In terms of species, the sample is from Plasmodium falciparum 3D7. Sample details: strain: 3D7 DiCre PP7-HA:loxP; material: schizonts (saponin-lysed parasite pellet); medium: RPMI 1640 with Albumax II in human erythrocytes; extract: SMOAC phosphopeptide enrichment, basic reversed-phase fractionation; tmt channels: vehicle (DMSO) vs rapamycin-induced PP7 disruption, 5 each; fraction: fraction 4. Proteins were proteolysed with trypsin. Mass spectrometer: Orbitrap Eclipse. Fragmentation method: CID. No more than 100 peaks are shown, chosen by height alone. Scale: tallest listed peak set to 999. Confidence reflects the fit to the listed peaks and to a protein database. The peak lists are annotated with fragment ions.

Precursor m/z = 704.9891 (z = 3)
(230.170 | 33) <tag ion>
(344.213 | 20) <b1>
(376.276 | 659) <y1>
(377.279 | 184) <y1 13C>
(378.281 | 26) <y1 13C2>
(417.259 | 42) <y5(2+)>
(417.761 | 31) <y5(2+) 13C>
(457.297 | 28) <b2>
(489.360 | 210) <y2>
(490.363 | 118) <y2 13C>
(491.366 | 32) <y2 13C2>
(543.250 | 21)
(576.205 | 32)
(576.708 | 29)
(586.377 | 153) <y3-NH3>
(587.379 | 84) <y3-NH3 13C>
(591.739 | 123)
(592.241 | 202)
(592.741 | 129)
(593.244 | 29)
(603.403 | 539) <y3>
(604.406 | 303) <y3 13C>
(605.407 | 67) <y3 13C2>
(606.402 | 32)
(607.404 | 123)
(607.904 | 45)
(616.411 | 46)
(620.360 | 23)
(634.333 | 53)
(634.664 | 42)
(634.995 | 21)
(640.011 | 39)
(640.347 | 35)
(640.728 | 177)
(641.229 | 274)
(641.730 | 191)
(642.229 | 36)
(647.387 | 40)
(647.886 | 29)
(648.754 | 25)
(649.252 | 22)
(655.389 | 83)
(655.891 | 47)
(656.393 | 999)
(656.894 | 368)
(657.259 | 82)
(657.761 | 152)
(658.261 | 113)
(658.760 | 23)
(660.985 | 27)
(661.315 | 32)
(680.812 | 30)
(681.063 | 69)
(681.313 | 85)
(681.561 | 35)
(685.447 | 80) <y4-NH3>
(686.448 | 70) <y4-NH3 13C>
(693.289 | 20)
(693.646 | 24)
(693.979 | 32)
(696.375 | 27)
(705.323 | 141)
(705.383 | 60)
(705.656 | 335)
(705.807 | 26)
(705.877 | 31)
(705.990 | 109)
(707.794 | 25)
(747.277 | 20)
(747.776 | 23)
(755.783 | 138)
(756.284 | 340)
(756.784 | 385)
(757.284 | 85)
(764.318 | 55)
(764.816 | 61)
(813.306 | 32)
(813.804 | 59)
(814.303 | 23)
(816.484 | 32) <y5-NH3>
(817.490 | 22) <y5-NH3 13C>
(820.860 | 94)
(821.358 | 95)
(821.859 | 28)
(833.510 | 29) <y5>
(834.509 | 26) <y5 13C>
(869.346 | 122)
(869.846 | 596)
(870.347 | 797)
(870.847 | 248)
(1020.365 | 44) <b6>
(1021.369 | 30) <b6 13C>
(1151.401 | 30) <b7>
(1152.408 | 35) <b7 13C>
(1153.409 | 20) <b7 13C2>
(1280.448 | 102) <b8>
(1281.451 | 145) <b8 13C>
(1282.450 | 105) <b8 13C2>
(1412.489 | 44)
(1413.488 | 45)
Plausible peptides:
* [TMT6plex]-NIS[Phospho]NS[Phospho]DMEMVNLK[TMT6plex] (prob. 99%)
Elemental formula: C76[13C]8H145N19[15N]2O33P2S2; Matched intensity: 29%; Protein: Protein CINCH (PF3D7_0407800, Q9U0K8); Residues: 1873-1885; Order taken from the database: S3-D6, M9-V10